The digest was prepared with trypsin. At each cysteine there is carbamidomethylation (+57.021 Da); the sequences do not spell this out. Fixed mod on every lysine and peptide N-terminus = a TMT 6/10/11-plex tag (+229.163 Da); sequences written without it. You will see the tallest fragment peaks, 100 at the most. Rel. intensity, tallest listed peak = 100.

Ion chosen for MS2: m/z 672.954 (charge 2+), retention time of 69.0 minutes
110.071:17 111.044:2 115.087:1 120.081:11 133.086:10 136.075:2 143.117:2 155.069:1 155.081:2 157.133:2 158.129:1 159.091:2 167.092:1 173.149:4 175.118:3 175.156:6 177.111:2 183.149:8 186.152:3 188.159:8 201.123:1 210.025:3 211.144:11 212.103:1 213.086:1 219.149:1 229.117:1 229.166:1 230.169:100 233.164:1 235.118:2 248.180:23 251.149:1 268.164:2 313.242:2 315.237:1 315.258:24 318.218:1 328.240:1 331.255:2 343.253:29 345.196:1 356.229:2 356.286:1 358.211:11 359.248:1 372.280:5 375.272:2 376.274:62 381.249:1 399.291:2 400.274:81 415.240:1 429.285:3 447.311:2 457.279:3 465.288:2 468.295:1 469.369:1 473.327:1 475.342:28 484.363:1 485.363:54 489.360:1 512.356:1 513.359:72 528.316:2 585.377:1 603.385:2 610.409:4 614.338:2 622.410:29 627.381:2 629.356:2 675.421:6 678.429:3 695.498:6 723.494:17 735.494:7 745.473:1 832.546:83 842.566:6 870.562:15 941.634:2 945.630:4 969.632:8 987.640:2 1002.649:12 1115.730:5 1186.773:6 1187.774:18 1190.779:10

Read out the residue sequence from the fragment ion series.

For the precursor at m/z 672.954 in charge state 2+, the neutral mass is 1343.893 Da.

y ions in order from the C-terminus, measured from water plus a proton (19.018):
y1 376.274: +357.256 = K(+229.16)
y2 475.342: +99.068 = V
y3 622.410: +147.068 = F
y4 735.494: +113.084 = L/I
y5 832.546: +97.052 = P
y6 945.630: +113.084 = L/I
y7 1002.649: +57.019 = G
Gap from the last y ion to MH+: 342.25 = L/I with the terminal +229.16

b ladder from the N-terminus, baseline proton = 1.007:
b1 343.253: +342.246 = L/I with the terminal +229.16
b2 400.274: +57.021 = G
b3 513.359: +113.085 = L/I
b4 610.409: +97.050 = P
b5 723.494: +113.085 = L/I
b6 870.562: +147.068 = F
b7 969.632: +99.070 = V
Subtract the last b ion from the whole peptide (MH+, less water): 357.26 = K(+229.16)

The match is the peptide LGLPLFVK. Its calculated mass is 1343.895 Da. The steps do not tell L from I, so the letters chosen there are not shown by the ladders.

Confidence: secure
Annotation:
immonium F	120.081
internal-LP-CO	183.149
internal-LP	211.144
whole tag	230.169
internal-GLP	268.164
a1+	315.258
b1+	343.253
internal-PLF	358.211
y1-NH3+	359.248
a2+	372.280
y1+	376.274
internal-GLPL	381.249
b2+	400.274
internal-PLFV	457.279
y2+	475.342
a3+	485.363
b3+	513.359
b4+	610.409
y3+	622.410
a5+	695.498
b5+	723.494
y4+	735.494
y5+	832.546
a6+	842.566
b6+	870.562
a7+	941.634
y6+	945.630
b7+	969.632
y7+	1002.649